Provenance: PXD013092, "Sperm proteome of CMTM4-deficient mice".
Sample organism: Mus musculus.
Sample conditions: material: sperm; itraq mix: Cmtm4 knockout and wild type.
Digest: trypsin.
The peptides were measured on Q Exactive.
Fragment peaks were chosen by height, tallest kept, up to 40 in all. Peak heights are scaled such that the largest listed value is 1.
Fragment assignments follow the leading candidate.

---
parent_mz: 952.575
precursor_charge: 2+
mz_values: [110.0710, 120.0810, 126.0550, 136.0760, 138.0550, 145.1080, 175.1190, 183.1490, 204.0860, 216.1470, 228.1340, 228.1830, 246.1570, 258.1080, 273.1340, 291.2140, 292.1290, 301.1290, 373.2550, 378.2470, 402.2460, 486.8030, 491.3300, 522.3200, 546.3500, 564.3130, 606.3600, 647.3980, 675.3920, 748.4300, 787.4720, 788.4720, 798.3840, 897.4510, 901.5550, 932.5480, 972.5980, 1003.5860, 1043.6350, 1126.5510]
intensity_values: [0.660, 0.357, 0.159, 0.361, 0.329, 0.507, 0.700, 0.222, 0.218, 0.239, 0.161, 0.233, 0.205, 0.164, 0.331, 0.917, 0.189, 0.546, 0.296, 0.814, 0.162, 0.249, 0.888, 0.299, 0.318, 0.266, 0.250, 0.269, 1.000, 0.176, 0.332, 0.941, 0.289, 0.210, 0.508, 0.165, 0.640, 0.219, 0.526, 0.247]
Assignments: 145.11 [whole tag], 246.16 [a1], 258.11 [AAD internal], 291.21 [y1], 378.25 [y2], 402.25 [K[iTRAQ4plex]E internal], 491.33 [y3], 522.32 [b7++], 546.35 [b2], 606.36 [y4], 647.40 [a3], 675.39 [b3], 748.43 [y6], 788.47 [b4], 901.56 [b5], 932.55 [y8], 972.60 [b6], 1003.59 [y9], 1043.64 [b7]
Proposed peptide: [iTRAQ4plex]-EK[iTRAQ4plex]EILAAIAADLSK[iTRAQ4plex], very strong
Theoretical neutral mass: 1903.1355 Da
Explained intensity: 58%
Bond coverage: 11 of 13
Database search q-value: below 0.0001
Stretches of unproven order: E1-K2